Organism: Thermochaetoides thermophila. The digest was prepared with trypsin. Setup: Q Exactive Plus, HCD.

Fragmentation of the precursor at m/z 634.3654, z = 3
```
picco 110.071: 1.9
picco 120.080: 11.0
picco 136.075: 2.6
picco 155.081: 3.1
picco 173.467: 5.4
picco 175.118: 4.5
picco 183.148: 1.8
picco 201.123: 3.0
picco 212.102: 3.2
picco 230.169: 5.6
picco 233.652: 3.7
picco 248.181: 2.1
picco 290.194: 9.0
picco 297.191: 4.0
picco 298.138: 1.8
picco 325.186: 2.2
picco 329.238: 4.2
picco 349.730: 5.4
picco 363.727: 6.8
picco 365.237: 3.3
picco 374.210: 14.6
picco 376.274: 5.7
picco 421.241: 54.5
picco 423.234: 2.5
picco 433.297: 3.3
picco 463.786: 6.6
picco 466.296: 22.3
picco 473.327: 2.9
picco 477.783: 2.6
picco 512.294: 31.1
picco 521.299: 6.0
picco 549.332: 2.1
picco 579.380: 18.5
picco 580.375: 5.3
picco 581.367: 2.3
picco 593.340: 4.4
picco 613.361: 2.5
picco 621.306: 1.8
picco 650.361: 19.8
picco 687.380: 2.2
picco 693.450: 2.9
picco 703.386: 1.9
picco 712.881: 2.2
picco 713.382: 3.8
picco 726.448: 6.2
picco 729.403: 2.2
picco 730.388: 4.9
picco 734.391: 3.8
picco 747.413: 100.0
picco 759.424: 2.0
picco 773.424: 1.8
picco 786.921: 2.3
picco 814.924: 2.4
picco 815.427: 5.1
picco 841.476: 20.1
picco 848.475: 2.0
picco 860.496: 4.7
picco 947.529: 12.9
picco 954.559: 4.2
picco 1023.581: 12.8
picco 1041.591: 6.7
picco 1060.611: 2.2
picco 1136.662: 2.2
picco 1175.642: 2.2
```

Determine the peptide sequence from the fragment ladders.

Precursor m/z 634.3654, charge 3+, neutral mass 1900.074 Da.

Reading the y ions from the C-terminus, with water plus a proton (19.018) as the start:
y1 175.118: +156.100 = R
y3 423.234: +248.116 = a gap that fits F + T (order open)
y5 593.340: +170.106 = a gap that fits A + V, or G + L/I (order open)
y6 650.361: +57.021 = G
y7 747.413: +97.052 = P
y8 860.496: +113.083 = L/I
y9 947.529: +87.033 = S
y10 1060.611: +113.082 = L/I
y11 1175.642: +115.031 = D
Taking the last y ion from MH+ leaves 725.44 = an unresolved gap

b ions, from the N-terminus, starting at a proton (1.007):
b1 329.238: +328.231 = V with the terminal +229.16
b2 466.296: +137.058 = H
b3 579.380: +113.084 = L/I
b4 726.448: +147.068 = F
b5 841.476: +115.028 = D
b6 954.559: +113.083 = L/I
b7 1041.591: +87.032 = S

So far the sequence reads (tmt)-VHLFDLSLPG[170.106 Da][248.116 Da]R, with masses in place of the unread parts. Each L may be isoleucine.

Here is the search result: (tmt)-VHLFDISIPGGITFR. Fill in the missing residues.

170.106 = GI (calculated 170.106)
248.116 = TF (calculated 248.116)
Total: 1900.077 Da calculated, 1900.074 Da from the precursor.

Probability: 0.99
Assignments:
immonium H: 110.07
immonium F: 120.08
int(PG): 155.08
y1: 175.12
int(IS): 201.12
int(PGG): 212.10
tag ion: 230.17
b2^2: 233.65
b3^2: 290.19
int(IPGG): 325.19
b1: 329.24
b4^2: 363.73
y7^2: 374.21
b5^2: 421.24
y3: 423.23
b2: 466.30
b6^2: 477.78
b7-H2O^2: 512.29
b7^2: 521.30
b3: 579.38
y5: 593.34
y6: 650.36
b4: 726.45
y7-H2O: 729.40
y7-NH3: 730.39
y7: 747.41
y14^2: 786.92
b5: 841.48
y8: 860.50
y9: 947.53
b6: 954.56
b7-H2O: 1023.58
b7: 1041.59
y10: 1060.61
b8-H2O: 1136.66
y11: 1175.64